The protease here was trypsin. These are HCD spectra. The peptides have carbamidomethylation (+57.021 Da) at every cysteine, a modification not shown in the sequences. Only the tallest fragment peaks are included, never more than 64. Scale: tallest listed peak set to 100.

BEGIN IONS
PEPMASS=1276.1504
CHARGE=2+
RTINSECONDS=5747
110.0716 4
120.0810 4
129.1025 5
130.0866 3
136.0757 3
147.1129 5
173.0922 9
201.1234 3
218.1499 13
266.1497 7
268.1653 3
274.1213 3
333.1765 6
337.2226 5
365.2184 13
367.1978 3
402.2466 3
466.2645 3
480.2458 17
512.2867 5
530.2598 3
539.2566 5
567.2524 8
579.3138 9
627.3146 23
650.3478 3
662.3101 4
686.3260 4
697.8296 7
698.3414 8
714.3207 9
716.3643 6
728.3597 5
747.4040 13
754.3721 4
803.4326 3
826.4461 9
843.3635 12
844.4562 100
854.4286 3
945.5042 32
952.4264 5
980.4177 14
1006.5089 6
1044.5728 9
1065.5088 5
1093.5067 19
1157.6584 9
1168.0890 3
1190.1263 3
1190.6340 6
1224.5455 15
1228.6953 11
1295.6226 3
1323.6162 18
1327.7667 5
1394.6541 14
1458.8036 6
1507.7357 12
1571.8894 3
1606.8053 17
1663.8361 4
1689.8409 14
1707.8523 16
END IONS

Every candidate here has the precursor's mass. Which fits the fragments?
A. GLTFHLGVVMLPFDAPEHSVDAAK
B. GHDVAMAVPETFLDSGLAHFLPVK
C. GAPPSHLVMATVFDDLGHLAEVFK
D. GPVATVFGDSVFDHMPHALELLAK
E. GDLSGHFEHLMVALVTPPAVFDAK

It's E: GDLSGHFEHLMVALVTPPAVFDAK.

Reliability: confident, 99%
Marked peaks: y8+ at 844.4562; y9+ at 945.5042; internal PPAVFD at 627.3146; b10+ at 1093.5067; b12+ at 1323.6162; b15+ at 1606.8053; y4+ at 480.2458; b16+ at 1707.8523; b11+ at 1224.5455; b16-H2O+ at 1689.8409; b9+ at 980.4177; b13+ at 1394.6541; internal PPAV at 365.2184; y7+ at 747.4040; y2+ at 218.1499; b14+ at 1507.7357; b8+ at 843.3635; y12+ at 1228.6953; b7+ at 714.3207; y8-H2O+ at 826.4461; y11+ at 1157.6584; y5+ at 579.3138; y10+ at 1044.5728; b6+ at 567.2524; internal PPA at 266.1497; b13++ at 697.8296; y14+ at 1458.8036; y22++ iso1 at 1190.6340; y3+ at 333.1765; y13+ at 1327.7667; a6+ at 539.2566; internal PPAVF at 512.2867; y1+ at 147.1129; y1-H2O+ at 129.1025; a10+ at 1065.5088; a9+ at 952.4264; b14++ at 754.3721; imm H at 110.0716; imm F at 120.0810; a7+ at 686.3260; b12++ at 662.3101; y2-NH3+ at 201.1234; y15+ at 1571.8894; y22++ at 1190.1263; y6+ at 650.3478; a12+ at 1295.6226; y1-NH3+ at 130.0866; internal TPPA at 367.1978; internal PAV at 268.1653; internal PAVFD at 530.2598; b16++ at 854.4286